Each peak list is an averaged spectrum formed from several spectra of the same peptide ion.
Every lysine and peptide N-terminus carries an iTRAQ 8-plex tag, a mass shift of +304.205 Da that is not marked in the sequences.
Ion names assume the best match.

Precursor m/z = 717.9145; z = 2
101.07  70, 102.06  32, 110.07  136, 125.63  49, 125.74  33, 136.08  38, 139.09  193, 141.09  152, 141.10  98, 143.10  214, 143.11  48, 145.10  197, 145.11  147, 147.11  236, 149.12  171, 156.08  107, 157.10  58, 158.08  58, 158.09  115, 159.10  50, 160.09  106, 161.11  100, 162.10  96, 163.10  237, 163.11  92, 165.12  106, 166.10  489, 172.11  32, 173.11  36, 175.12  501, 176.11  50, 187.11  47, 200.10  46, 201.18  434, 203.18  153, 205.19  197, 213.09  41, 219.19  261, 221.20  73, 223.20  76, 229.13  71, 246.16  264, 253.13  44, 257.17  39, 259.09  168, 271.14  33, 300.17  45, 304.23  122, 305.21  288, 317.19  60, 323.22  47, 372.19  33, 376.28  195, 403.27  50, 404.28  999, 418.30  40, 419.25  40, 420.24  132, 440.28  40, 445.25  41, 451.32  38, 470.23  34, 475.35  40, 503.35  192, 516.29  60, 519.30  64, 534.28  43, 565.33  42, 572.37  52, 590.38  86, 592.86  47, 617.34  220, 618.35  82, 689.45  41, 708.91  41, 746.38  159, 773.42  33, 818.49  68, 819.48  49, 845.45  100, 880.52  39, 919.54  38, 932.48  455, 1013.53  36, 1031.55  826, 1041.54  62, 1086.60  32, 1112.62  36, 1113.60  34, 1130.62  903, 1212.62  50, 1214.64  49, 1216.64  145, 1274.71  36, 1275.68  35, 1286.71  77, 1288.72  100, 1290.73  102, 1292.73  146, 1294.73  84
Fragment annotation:
m/z 175.12: y1
m/z 246.16: y2
m/z 317.19: y3
m/z 445.25: y4
m/z 516.29: y5
m/z 617.34: y6
m/z 746.38: y7
m/z 845.45: y8
m/z 932.48: y9
m/z 1031.55: y10
m/z 404.28: b1
m/z 503.35: b2
m/z 590.38: b3
m/z 689.45: b4
m/z 818.49: b5
m/z 919.54: b6
m/z 158.09: y1-NH3
m/z 229.13: y2-NH3
m/z 300.17: y3-NH3
m/z 572.37: b3-H2O
m/z 376.28: a1
m/z 475.35: a2
m/z 708.91: prec-H2O++
m/z 271.14: internal-AQA
m/z 372.19: internal-TAQA
m/z 101.07: imm(Q)
m/z 102.06: imm(E)
m/z 305.21: whole tag
Rank 1: VVSVETAQAAR - confident, 99%
Calculated mass: 1433.8145 Da | Share of listed intensity explained: 40% | Bond coverage: 10 of 10 | Species: Escherichia coli | Residues whose order the peaks leave open: none

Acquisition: The sample is from Escherichia coli. Fragmentation was done with HCD.